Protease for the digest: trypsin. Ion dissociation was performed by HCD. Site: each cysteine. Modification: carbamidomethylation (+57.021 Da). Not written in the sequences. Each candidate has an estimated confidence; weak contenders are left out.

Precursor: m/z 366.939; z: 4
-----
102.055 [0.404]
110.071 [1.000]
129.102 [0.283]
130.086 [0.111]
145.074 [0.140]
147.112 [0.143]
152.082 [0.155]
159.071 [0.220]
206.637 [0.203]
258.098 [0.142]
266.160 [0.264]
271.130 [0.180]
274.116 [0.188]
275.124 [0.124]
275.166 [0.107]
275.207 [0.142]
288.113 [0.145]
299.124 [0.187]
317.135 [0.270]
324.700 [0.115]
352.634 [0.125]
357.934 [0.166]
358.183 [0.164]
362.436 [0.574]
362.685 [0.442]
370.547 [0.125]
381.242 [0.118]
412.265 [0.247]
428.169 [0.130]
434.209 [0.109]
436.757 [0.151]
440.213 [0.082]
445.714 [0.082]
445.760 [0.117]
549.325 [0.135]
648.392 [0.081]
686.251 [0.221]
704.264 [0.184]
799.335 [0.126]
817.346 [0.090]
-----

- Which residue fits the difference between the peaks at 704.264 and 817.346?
  Taking the difference yields 113.082, in agreement with leucine or isoleucine (L/I), residue mass 113.084.

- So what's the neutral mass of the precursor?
  It is 1463.727 Da, since (m/z − 1.00728) × 4 gives that value.

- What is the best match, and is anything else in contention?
  1) [Acetyl]-HHEEEIVHHKK (confidence 99%)

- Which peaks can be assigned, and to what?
  y1 = 147.11 | y2 = 275.21 | y3 = 412.27 | y3^2 = 206.64 | y4 = 549.33 | y4^2 = 275.17 | y5 = 648.39 | y5^2 = 324.70 | y6^2 = 381.24 | y7^2 = 445.76 | b2 = 317.14 | b2^2 = 159.07 | b4^2 = 288.11 | b5 = 704.26 | b5^2 = 352.63 | b6 = 817.35 | b10^3 = 440.21 | y1-H2O = 129.10 | y1-NH3 = 130.09 | y7-H2O^2 = 436.76 | b2-H2O = 299.12 | b3-H2O = 428.17 | b5-H2O = 686.25 | b6-H2O = 799.34 | a1 = 152.08 | parent-H2O^4 = 362.44 | parent-NH3^4 = 362.69 | internal-HK = 266.16 | internal-HH = 275.12 | Imm-E = 102.06 | Imm-H = 110.07